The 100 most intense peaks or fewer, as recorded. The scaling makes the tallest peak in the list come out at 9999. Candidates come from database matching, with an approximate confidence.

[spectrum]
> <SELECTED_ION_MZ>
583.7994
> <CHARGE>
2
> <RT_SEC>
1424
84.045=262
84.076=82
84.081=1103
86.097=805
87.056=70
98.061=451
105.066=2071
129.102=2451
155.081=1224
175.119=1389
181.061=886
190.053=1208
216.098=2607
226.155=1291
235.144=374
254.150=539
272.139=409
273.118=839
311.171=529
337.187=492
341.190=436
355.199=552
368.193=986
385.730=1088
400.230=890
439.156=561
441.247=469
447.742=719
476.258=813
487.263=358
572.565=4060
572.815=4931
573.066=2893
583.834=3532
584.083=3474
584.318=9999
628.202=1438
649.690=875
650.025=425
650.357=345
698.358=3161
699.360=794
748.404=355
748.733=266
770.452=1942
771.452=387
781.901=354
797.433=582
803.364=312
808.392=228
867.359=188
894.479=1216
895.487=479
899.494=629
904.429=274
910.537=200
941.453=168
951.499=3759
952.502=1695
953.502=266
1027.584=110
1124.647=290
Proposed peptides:
1) SQGPVNPSPQR 0.99
Monoisotopic mass: 1165.5840 Da; Matched intensity: 29%; Bonds covered: 7 of 10; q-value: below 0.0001; Source protein: Breast cancer type 1 susceptibility protein homolog (Brca1, P48754); Protein positions: 710-720; Species: Mus musculus; Measured neutral mass: 1165.584 Da; Order not fixed by the main ion series: S1-Q2, N6-P7, P9-Q10
Fragment matches:
ion	m/z
y9	951.499
y6	698.358
b2	216.098
y9 iso1	952.502
y1	175.119
y8	894.479
int. GPVN	368.193
y3	400.230
b3	273.118
y9(2+)	476.258
y6 iso1	699.360
y8(2+)	447.742
y7	797.433
int. GPV	254.150
int. PVN	311.171
y8 iso1	895.487
y4	487.263
y9 iso2	953.502
Imm-Q-NH3	84.045
Imm-N	87.056

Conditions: Organism(s): Mus musculus. Sample conditions: material: nuclear extract; extract: GFP-trap immunoprecipitate. Peptides were generated by digestion with trypsin. Precursors were fragmented using HCD; instrument: Q Exactive HF-X.